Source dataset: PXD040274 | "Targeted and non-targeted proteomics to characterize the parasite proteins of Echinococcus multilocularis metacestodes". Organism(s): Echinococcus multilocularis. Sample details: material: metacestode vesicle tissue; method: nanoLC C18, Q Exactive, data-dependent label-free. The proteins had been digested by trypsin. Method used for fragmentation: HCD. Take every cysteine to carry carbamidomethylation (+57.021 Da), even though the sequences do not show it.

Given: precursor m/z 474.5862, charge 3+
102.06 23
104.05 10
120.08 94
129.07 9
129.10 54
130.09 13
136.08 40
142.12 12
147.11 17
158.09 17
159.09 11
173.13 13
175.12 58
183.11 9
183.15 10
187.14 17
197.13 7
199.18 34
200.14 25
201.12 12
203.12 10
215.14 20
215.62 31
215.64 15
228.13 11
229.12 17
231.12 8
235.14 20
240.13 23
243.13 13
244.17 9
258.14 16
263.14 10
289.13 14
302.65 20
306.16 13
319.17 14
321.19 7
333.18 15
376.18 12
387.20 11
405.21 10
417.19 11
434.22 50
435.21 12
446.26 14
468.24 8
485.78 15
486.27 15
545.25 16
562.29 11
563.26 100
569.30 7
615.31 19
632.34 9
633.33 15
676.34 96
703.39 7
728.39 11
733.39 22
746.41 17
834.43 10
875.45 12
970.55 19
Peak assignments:
102.06,a1
104.05,imm(M)
120.08,imm(F)
158.09,y1-17
175.12,y1
201.12,int VE-28
215.14,int LE-28
229.12,int VE
240.13,b2-18
243.13,int LE
258.14,b2
289.13,y2-17
306.16,y2
376.18,int VEF
417.19,y3-17
434.22,y3
468.24,b4-18
545.25,y4-18
563.26,y4
615.31,b5-18
633.33,b5
676.34,y5
746.41,b6
Putative IDs:
  EKVEFILEQMR [99%]
Theoretical neutral mass: 1420.7384 Da; Error: -1.2 ppm; Explained intensity: 52%; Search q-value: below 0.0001; Organism: Echinococcus multilocularis